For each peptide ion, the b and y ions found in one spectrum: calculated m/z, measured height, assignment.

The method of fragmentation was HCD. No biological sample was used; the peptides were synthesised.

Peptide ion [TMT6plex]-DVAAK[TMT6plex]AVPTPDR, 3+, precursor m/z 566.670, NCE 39
MZ=175.119|INT=999(y1) MZ=290.146|INT=10(y2) MZ=345.197|INT=300(b1) MZ=387.199|INT=100(y3) MZ=444.266|INT=120(b2) MZ=472.302|INT=350(b5++) MZ=488.246|INT=30(y4) MZ=507.821|INT=709(b6++)
MZ=515.303|INT=120(b3) MZ=557.355|INT=879(b7++) MZ=585.299|INT=310(y5) MZ=592.353|INT=70(y9++) MZ=605.882|INT=30(b8++) MZ=627.872|INT=110(y10++) MZ=656.405|INT=160(b9++) MZ=677.406|INT=180(y11++)
MZ=684.367|INT=70(y6) MZ=755.405|INT=80(y7) MZ=762.445|INT=210(b11++) MZ=943.598|INT=10(b5) MZ=1014.635|INT=20(b6) MZ=1113.703|INT=20(b7)

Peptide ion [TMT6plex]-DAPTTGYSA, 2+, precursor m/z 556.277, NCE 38
MZ=177.087|INT=539(y2) MZ=345.197|INT=629(b1) MZ=416.234|INT=999(b2) MZ=513.287|INT=120(b3) MZ=614.335|INT=250(b4) MZ=715.382|INT=260(b5) MZ=772.404|INT=839(b6) MZ=935.467|INT=50(b7)

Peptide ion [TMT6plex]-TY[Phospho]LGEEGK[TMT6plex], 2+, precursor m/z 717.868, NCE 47
MZ=331.218|INT=999(b1) MZ=376.276|INT=879(y1) MZ=433.297|INT=719(y2) MZ=562.340|INT=300(y3) MZ=574.248|INT=430(b2) MZ=687.332|INT=150(b3) MZ=691.382|INT=100(y4) MZ=744.353|INT=120(b4)
MZ=748.404|INT=390(y5) MZ=861.488|INT=140(y6) MZ=873.396|INT=160(b5)

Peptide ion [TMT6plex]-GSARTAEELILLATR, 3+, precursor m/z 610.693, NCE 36
MZ=175.119|INT=689(y1) MZ=276.167|INT=80(y2) MZ=287.192|INT=60(b1) MZ=301.185|INT=270(b4++) MZ=347.204|INT=190(y3) MZ=351.708|INT=50(b5++) MZ=374.224|INT=50(b2) MZ=387.227|INT=50(b6++)
MZ=445.261|INT=80(b3) MZ=451.748|INT=300(b7++) MZ=460.288|INT=290(y4) MZ=516.270|INT=490(b8++) MZ=572.812|INT=599(b9++) MZ=573.372|INT=370(y5) MZ=615.359|INT=160(y11++) MZ=629.354|INT=999(b10++)
MZ=685.896|INT=849(b11++) MZ=728.928|INT=30(y13++) MZ=742.438|INT=270(b12++) MZ=772.444|INT=10(y14++) MZ=777.956|INT=120(b13++) MZ=799.540|INT=210(y7) MZ=828.480|INT=110(b14++) MZ=928.583|INT=140(y8)
MZ=1031.532|INT=20(b8) MZ=1057.625|INT=60(y9) MZ=1128.662|INT=40(y10) MZ=1144.616|INT=20(b9) MZ=1229.710|INT=50(y11)

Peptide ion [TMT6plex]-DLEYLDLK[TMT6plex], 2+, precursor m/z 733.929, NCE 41
MZ=345.197|INT=999(b1) MZ=376.276|INT=360(y1) MZ=458.281|INT=360(b2) MZ=489.360|INT=689(y2) MZ=587.324|INT=919(b3) MZ=604.387|INT=180(y3) MZ=717.471|INT=120(y4) MZ=750.387|INT=390(b4)
MZ=863.471|INT=130(b5) MZ=880.534|INT=110(y5) MZ=978.498|INT=509(b6) MZ=1009.577|INT=50(y6) MZ=1091.582|INT=30(b7) MZ=1122.661|INT=50(y7)

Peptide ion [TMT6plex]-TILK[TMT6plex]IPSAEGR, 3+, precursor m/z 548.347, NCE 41
MZ=175.119|INT=420(y1) MZ=232.140|INT=929(y2) MZ=308.656|INT=30(y6++) MZ=331.218|INT=350(b1) MZ=361.183|INT=40(y3) MZ=432.220|INT=60(y4) MZ=444.302|INT=280(b2) MZ=457.826|INT=999(b4++)
MZ=514.368|INT=549(b5++) MZ=519.252|INT=100(y5) MZ=543.827|INT=100(y8++) MZ=557.386|INT=240(b3) MZ=562.894|INT=10(b6++) MZ=600.369|INT=160(y9++) MZ=606.410|INT=270(b7++) MZ=616.305|INT=879(y6)
MZ=641.929|INT=140(b8++) MZ=656.911|INT=170(y10++) MZ=706.450|INT=200(b9++) MZ=729.389|INT=220(y7) MZ=734.961|INT=160(b10++) MZ=914.644|INT=50(b4) MZ=1086.647|INT=70(y8) MZ=1199.731|INT=40(y9)

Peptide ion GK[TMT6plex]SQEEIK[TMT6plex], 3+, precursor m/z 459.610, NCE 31
MZ=245.184|INT=30(y2++) MZ=251.663|INT=30(b3++) MZ=315.692|INT=10(b4++) MZ=376.276|INT=999(y1) MZ=380.214|INT=50(b5++) MZ=415.287|INT=799(b2) MZ=444.735|INT=20(b6++) MZ=489.360|INT=619(y2)
MZ=502.319|INT=180(b3) MZ=618.402|INT=450(y3) MZ=630.377|INT=120(b4) MZ=747.445|INT=370(y4) MZ=759.420|INT=60(b5) MZ=888.462|INT=60(b6)

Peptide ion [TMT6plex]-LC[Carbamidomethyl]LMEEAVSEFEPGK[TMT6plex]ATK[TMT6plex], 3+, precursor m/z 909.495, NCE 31
MZ=343.254|INT=140(b1) MZ=376.276|INT=100(y1) MZ=477.323|INT=60(y2) MZ=530.350|INT=999(y6++) MZ=548.361|INT=110(y3) MZ=594.871|INT=110(y7++) MZ=616.369|INT=120(b3) MZ=668.405|INT=230(y8++)
MZ=732.927|INT=90(y9++) MZ=747.409|INT=110(b4) MZ=776.443|INT=150(y10++) MZ=825.977|INT=100(y11++) MZ=861.496|INT=160(y12++) MZ=876.452|INT=180(b5) MZ=990.538|INT=70(y14++) MZ=1005.495|INT=180(b6)
MZ=1056.058|INT=190(y15++) MZ=1059.693|INT=500(y6) MZ=1076.532|INT=350(b7) MZ=1090.063|INT=110(b15++) MZ=1112.600|INT=90(y16++) MZ=1125.581|INT=60(b16++) MZ=1175.600|INT=260(b8) MZ=1176.105|INT=70(b17++)
MZ=1188.735|INT=100(y7) MZ=1192.616|INT=290(y17++) MZ=1262.632|INT=80(b9) MZ=1335.804|INT=70(y8) MZ=1391.675|INT=100(b10) MZ=1538.743|INT=50(b11) MZ=1551.878|INT=90(y10) MZ=1667.786|INT=190(b12)